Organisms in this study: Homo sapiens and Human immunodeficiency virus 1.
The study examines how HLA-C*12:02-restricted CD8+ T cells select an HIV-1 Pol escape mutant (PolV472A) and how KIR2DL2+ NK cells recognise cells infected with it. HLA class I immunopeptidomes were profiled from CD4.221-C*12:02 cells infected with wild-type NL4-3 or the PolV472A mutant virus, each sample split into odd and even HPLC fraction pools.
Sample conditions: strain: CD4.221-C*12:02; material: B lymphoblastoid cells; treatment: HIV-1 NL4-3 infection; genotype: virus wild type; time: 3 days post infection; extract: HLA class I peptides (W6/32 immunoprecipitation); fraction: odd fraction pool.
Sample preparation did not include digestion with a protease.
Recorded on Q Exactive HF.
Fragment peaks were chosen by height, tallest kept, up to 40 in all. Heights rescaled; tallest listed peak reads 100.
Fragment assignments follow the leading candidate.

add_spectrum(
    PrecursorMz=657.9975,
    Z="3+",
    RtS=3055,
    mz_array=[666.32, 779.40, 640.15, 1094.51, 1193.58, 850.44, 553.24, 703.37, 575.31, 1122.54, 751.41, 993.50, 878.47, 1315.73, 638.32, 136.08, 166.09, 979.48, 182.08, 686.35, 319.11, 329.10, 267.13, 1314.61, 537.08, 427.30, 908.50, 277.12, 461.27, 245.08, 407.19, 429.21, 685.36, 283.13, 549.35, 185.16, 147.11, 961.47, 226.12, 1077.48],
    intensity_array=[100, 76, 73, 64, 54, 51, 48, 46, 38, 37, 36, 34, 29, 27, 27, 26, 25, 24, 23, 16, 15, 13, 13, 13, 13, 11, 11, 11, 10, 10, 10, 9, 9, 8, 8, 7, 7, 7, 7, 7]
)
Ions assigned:
147.11 y1+
245.08 internal DE
277.12 b5++
429.21 internal NTNV
461.27 y4+
553.24 b5+
575.31 y5+
638.32 a6+
666.32 b6+
685.36 y6-H2O+
686.35 y6-NH3+
703.37 y6+
751.41 a7+
779.40 b7+
850.44 y7+
878.47 b8+
961.47 y8-H2O+
979.48 y8+
993.50 b9+
1077.48 y9-NH3+
1094.51 y9+
1122.54 b10+
1193.58 y10+
Leading candidate: DDKGHIIVDEFQNTNVK
Chance of being right: 0.99
PTMs: none | Molecular formula: C85H134N24O30 | Calculated monoisotopic mass: 1970.9698 Da | Explained intensity: 71% | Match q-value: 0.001 | Protein match: Glutathione reductase, mitochondrial (GSR, P00390) | Taxon: Homo sapiens | Precursor neutral mass: 1970.971 Da